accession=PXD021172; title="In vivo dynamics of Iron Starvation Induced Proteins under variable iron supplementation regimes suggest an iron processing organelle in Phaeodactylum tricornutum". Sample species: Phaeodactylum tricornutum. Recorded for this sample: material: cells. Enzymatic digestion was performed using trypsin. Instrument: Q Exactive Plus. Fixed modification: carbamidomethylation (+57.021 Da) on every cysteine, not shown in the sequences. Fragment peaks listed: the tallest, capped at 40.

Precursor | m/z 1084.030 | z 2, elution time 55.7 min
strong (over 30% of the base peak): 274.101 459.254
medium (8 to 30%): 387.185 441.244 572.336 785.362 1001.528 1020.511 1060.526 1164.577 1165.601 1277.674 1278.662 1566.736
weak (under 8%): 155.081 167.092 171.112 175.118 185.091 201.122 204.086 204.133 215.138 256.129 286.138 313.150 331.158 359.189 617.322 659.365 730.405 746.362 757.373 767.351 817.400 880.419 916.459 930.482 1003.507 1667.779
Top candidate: TGDLLTGNSTFGSADASLPGTGK
Match probability: 0.99
PTMs: none
Formula: C91H147N25O36
Share of listed intensity explained: 61%
Source protein: subtilisin (PTTT1_LOCUS53705, A0A8J9TFG4)
Taxon: Phaeodactylum tricornutum
Observed mass: 2166.045 Da
Stretches of unproven order: T1-D3, G7-F11, A14-D15, P19-T21, G22-K23
Peak labels: 155.081 internal-PG | 201.122 internal-SL | 204.133 y2 | 215.138 internal-LT | 256.129 internal-PGT | 274.101 b3 | 286.138 internal-GDL | 313.150 internal-PGTG | 359.189 a4 | 387.185 b4 | 441.244 y5-H2O | 459.254 y5 | 572.336 y6 | 659.365 y7 | 730.405 y8 | 746.362 y16-H2O^2 | 916.459 y10 | 1003.507 y11 | 1060.526 y12 | 1566.736 y17 | 1667.779 y18